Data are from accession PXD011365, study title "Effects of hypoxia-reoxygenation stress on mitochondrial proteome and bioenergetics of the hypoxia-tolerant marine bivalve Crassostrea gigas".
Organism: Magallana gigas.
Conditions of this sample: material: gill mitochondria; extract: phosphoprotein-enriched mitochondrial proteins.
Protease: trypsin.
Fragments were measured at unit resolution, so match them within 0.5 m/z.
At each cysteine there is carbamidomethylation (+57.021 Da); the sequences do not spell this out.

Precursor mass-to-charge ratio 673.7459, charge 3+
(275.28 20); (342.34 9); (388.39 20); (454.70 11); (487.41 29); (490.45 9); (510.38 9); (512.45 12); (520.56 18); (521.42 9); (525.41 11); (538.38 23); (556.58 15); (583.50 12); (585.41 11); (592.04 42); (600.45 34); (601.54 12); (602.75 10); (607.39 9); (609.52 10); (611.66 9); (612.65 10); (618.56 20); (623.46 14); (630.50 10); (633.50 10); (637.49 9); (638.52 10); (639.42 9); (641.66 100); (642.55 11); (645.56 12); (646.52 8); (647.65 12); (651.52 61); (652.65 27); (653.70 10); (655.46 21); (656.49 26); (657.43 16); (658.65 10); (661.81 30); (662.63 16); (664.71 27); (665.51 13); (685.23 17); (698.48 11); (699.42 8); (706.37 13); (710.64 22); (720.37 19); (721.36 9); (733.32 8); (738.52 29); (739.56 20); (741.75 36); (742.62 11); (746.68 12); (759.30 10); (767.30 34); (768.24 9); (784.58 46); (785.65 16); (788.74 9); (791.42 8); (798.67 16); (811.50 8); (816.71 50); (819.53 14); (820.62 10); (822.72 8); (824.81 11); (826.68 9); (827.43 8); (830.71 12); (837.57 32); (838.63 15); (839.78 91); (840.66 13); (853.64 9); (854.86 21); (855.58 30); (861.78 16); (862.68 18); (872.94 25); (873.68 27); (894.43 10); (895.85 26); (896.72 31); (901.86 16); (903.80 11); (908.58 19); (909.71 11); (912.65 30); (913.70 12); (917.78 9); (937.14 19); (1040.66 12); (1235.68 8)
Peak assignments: 275.28 y3, 388.39 y4, 487.41 y5, 600.45 y6, 784.58 y8, 912.65 y9, 1040.66 y10, 556.58 y11^2, 592.04 y12^2, 641.66 y13^2, 685.23 y14^2, 741.75 y15^2, 839.78 y17^2, 342.34 b3, 538.38 b5, 651.52 b6, 738.52 b7, 837.57 b8, 908.58 b9, 490.45 b10^2, 1235.68 b12, 618.56 b12^2, 710.64 b14^2, 767.30 b15^2, 816.71 b16^2, 901.86 b18^2, 937.14 b19^2, 819.53 b8-H2O, 510.38 a5, 601.54 y6 isotope, 652.65 b6 isotope, 785.65 y8 isotope, 838.63 b8 isotope, 909.71 b9 isotope, 913.70 y9 isotope
Possible identities:
- IDLPVLSVAAQQIAIVLGAK: 0.99
Elemental formula: C93H163N23O26
Theoretical neutral mass: 2018.2140 Da
Error: +0.9 ppm
Bond coverage: 15 of 19
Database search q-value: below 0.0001
Protein match: Dynein heavy chain 5, axonemal (CGI_10017921, K1PX83)
Protein positions: 2038-2057
Organism: Magallana gigas
Observed mass: 2018.216 Da